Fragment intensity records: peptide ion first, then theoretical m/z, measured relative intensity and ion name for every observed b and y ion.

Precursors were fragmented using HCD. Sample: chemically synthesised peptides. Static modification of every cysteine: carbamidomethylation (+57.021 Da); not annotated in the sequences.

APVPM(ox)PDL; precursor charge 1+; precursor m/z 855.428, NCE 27
[169.097:2] = b2
[268.166:2] = b3
[344.182:29] = y3
[365.218:3] = b4
[491.217:4] = y4
[512.254:17] = b5
[588.270:100] = y5
[687.338:5] = y6
[724.333:2] = b7
[784.391:2] = y7

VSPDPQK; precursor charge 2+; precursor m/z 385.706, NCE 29
[147.113:18] = y1
[187.108:29] = b2
[244.129:4] = y4++
[275.171:4] = y2
[292.656:41] = y5++
[336.172:4] = y6++
[372.224:100] = y3
[487.251:13] = y4
[584.304:37] = y5
[671.336:13] = y6

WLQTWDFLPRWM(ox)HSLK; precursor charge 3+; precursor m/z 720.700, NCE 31
[147.113:91] = y1
[260.197:45] = y2
[300.171:76] = b2
[347.229:36] = y3
[428.229:9] = b3
[484.288:26] = y4
[535.782:36] = y8++
[592.324:15] = y9++
[665.858:62] = y10++
[715.356:25] = b5
[723.372:55] = y11++
[816.411:53] = y12++
[817.403:32] = y6
[866.935:100] = y13++
[930.964:78] = y14++
[973.504:17] = y7
[987.506:48] = y15++
[1070.556:62] = y8

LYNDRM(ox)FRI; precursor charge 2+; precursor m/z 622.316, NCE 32
[132.102:2] = y1
[277.155:6] = b2
[369.708:18] = y5++
[435.271:4] = y3
[556.769:10] = b8++
[565.774:100] = y8++
[582.307:7] = y4
[662.326:3] = b5

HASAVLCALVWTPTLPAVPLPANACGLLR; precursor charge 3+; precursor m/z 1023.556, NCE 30
[175.119:9] = y1
[405.700:9] = b8++
[462.242:6] = b9++
[486.258:26] = y9++
[511.776:6] = b10++
[579.325:6] = b6
[591.327:7] = y11++
[655.340:10] = b12++
[739.356:7] = b7
[781.448:9] = y15++
[810.393:16] = b8
[923.477:37] = b9
[971.509:36] = y9
[1022.545:50] = b10
[1181.646:100] = y11
[1208.625:8] = b11
[1309.672:27] = b12
[1448.804:42] = y14

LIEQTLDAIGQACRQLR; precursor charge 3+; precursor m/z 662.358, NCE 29
[175.119:6] = y1
[227.175:29] = b2
[356.218:5] = b3
[466.248:1] = y7++
[484.277:2] = b4
[494.759:9] = y8++
[551.301:6] = y9++
[585.324:2] = b5
[586.819:21] = y10++
[644.333:33] = y11++
[700.875:23] = y12++
[751.399:39] = y13++
[803.430:3] = y6
[813.435:2] = b7
[815.428:33] = y14++
[879.949:100] = y15++
[936.491:9] = y16++